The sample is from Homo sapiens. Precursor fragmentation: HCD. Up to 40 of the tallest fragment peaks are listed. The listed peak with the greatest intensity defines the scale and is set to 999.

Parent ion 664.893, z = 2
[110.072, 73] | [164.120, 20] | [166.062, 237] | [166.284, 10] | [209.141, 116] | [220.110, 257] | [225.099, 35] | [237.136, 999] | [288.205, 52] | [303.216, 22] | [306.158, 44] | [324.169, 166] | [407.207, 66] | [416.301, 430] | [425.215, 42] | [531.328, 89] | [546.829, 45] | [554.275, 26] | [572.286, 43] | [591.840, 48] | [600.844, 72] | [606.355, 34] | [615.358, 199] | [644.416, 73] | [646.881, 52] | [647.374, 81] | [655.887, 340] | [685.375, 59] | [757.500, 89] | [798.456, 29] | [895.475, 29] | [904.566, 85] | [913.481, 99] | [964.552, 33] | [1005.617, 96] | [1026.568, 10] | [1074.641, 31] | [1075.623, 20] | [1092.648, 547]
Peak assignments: 110.072 (immonium H), 209.141 (a(2)), 225.099 (HS internal), 237.136 (b(2)), 303.216 (y(2)), 306.158 (b(3)-H2O), 324.169 (b(3)), 407.207 (b(4)-H2O), 416.301 (y(3)), 425.215 (b(4)), 531.328 (y(4)), 546.829 (y(9)++), 554.275 (b(5)-H2O), 572.286 (b(5)), 591.840 (b(10)++), 606.355 (y(10)-H2O++), 615.358 (y(10)++), 644.416 (y(5)), 655.887 (prec-H2O++), 685.375 (b(6)), 757.500 (y(6)), 798.456 (b(7)), 895.475 (b(8)-H2O), 904.566 (y(7)), 913.481 (b(8)), 1005.617 (y(8)), 1026.568 (b(9)), 1074.641 (y(9)-H2O), 1075.623 (y(9)-NH3), 1092.648 (y(9))
Top candidate: VHSTFLIDLRK
Confidence: very strong
Bonds covered: 10 of 10
Order not fixed by the main ion series: none